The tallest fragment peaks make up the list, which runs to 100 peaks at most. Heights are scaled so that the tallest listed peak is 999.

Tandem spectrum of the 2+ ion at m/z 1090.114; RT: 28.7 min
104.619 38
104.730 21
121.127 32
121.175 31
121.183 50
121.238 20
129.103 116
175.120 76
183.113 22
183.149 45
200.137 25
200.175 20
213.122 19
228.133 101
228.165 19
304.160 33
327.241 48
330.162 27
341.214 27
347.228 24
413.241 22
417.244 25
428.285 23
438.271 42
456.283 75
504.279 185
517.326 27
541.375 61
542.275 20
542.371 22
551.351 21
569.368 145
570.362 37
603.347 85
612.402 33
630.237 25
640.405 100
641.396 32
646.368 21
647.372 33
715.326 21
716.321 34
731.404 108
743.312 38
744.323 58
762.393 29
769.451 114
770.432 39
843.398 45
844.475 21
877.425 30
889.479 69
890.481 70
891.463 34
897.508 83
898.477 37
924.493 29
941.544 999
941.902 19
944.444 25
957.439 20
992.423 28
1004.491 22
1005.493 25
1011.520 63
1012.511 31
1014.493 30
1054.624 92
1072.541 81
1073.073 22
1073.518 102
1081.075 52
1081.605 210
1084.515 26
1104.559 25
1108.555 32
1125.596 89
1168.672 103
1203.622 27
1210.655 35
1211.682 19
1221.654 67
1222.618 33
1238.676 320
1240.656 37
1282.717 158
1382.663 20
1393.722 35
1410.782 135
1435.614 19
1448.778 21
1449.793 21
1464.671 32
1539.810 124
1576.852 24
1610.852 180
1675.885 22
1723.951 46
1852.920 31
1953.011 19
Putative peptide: KVVEIAEQNNIPIQVSLER (99%)
Modifications: none
Chemical formula: C95H163N27O31
Calculated monoisotopic mass: 2178.2008 Da
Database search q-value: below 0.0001
Source protein: Probable dihydroorotate dehydrogenase B (NAD(+)), electron transfer subunit (pyrK, Q6LYR9)
Location: 186-204
Order taken from the database: K1-V3, P12-I13
Ion assignments: 175.120 is y_1, 200.175 is a_2, 228.133 is int. NI, 304.160 is y_2, 327.241 is b_3, 413.241 is int. VEIA, 417.244 is y_3, 428.285 is a_4, 438.271 is b_4-H2O, 456.283 is b_4, 504.279 is y_4, 541.375 is a_5, 551.351 is b_5-H2O, 569.368 is b_5, 603.347 is y_5, 640.405 is b_6, 731.404 is y_6, 769.451 is b_7, 897.508 is b_8, 941.544 is y_8, 1054.624 is y_9, 1081.605 is precursor-NH3^2, 1108.555 is b_10-NH3, 1125.596 is b_10, 1168.672 is y_10, 1221.654 is b_11-NH3, 1238.676 is b_11, 1282.717 is y_11, 1410.782 is y_12, 1539.810 is y_13, 1610.852 is y_14, 1723.951 is y_15

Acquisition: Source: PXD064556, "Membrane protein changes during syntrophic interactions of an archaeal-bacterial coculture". Species in the dataset: Nitratidesulfovibrio vulgaris str. Hildenborough and Methanococcus maripaludis S2. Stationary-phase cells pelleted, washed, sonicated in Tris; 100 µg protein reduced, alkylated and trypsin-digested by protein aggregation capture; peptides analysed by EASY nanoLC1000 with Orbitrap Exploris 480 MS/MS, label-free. The sample: treatment: monoculture; material: whole cells; medium: CCMA medium, anaerobic, 37 °C; time: stationary phase. For digestion, trypsin was used. Spectra were recorded on Orbitrap Exploris 480 using HCD fragmentation.